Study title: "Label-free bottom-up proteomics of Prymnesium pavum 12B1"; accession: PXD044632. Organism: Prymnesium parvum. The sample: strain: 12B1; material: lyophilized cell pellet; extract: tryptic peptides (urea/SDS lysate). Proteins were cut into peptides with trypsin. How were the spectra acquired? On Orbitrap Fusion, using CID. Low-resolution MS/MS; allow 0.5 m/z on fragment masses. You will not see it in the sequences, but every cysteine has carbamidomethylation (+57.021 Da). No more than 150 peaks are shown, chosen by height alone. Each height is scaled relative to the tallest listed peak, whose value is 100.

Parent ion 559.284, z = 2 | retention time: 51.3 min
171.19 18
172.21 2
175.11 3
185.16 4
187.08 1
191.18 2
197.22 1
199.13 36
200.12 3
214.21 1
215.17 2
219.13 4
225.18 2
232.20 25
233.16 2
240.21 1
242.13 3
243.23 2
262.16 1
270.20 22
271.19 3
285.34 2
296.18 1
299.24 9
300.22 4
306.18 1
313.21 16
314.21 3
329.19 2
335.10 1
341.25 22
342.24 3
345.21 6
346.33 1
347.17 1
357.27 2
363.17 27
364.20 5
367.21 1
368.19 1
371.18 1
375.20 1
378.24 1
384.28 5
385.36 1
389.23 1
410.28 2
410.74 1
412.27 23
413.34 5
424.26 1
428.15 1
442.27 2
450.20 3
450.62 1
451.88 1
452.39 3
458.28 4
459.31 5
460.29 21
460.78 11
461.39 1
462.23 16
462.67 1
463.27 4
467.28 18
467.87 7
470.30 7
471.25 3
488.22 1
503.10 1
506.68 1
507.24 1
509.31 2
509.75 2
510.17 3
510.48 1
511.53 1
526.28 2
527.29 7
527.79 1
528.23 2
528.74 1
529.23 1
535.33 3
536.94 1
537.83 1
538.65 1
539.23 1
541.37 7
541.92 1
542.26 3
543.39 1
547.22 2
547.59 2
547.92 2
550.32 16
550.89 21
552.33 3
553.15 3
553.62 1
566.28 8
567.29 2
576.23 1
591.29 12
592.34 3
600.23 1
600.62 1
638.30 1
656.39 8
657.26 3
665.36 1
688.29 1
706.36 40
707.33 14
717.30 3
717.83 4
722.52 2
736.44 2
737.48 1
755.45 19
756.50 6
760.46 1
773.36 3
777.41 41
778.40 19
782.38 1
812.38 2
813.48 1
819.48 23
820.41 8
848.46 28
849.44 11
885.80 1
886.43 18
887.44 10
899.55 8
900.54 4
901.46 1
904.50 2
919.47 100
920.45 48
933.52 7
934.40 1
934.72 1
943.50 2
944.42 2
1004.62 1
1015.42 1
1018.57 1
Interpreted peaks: a2+ (171.19), y1+ (175.11), b2+ (199.13), y2-NH3+ (215.17), y2+ (232.20), a3+ (242.13), b3+ (270.20), a4+ (313.21), b4+ (341.25), y3+ (363.17), y3+ iso1 (364.20), a5+ (384.28), b5+ (412.27), b5+ iso1 (413.34), y9++ (460.29), y4+ (462.23), b6-H2O+ (509.31), b6+ (527.29), precursor-H2O++ (550.32), y5+ (591.29), y5+ iso1 (592.34), b7+ (656.39), b7+ iso1 (657.26), y6+ (706.36), y6+ iso1 (707.33), b8+ (755.45), b8+ iso1 (756.50), y7+ (777.41), y7+ iso1 (778.40), y8+ (848.46), y8+ iso1 (849.44), b9+ (886.43), b9+ iso1 (887.44), y9+ (919.47), y9+ iso1 (920.45), b10+ (943.50)
Assignment: VVAAADEVMGR (near certain, 99%)
Modifications: none | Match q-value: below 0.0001 | Protein match: SAM domain-containing protein (AB1Y20_010210, A0AB34K6Q6) | Location: 408-418 | Organism: Prymnesium parvum | Observed mass: 1116.553 Da | Order taken from the database: none